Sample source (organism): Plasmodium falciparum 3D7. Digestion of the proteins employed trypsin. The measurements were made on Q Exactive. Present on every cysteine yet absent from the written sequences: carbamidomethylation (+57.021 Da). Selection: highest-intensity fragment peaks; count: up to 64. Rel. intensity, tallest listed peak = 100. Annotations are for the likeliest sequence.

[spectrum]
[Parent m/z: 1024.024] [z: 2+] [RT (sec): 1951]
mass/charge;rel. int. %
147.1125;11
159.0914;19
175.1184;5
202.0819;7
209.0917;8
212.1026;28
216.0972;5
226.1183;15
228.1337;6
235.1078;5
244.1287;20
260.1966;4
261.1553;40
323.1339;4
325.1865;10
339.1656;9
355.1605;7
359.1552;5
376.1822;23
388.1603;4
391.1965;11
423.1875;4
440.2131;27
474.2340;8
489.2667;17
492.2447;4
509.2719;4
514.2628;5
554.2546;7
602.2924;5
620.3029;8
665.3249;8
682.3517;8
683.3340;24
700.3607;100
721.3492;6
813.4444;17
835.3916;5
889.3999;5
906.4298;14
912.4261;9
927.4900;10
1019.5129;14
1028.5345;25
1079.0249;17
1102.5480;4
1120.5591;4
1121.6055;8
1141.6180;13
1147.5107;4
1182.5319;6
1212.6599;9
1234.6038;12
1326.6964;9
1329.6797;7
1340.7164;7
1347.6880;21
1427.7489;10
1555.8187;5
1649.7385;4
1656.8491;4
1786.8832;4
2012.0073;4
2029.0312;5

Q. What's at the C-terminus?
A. Lysine, K.

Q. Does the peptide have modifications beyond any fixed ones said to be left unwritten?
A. None to report.

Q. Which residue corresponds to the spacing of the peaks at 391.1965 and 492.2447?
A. Observed 101.0482, residue mass 101.0477, matched to threonine (T).

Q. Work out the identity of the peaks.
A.
  147.1125 y1 +K
  261.1553 y2 +N
  376.1822 y3 +D
  489.2667 y4 +L
  700.3607 y6 +PN
  813.4444 y7 +L
  927.4900 y8 +N
  1028.5345 y9 +T
  1141.6180 y10 +L
  1212.6599 y11 +A
  1326.6964 y12 +N
  1427.7489 y13 +T
  1656.8491 y15 +TQ
  244.1287 b2 +KD
  391.1965 b3 +F
  492.2447 b4 +T
  620.3029 b5 +Q
  721.3492 b6 +T
  835.3916 b7 +N
  906.4298 b8 +A
  1019.5129 b9 +L
  1120.5591 b10 +T
  1234.6038 b11 +N
  1347.6880 b12 +L
  1786.8832 b16
  359.1552 y3-NH3
  682.3517 y6-H2O
  683.3340 y6-NH3
  226.1183 b2-H2O
  474.2340 b4-H2O
  602.2924 b5-H2O
  889.3999 b8-NH3
  1102.5480 b10-H2O
  1329.6797 b12-H2O
  212.1026 internal PN
  216.0972 internal TN
  228.1337 internal NL
  325.1865 internal NLP
  440.2131 internal PNLD
  554.2546 internal PNLDN

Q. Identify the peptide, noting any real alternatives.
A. KDFTQTNALTNLPNLDNK 0.99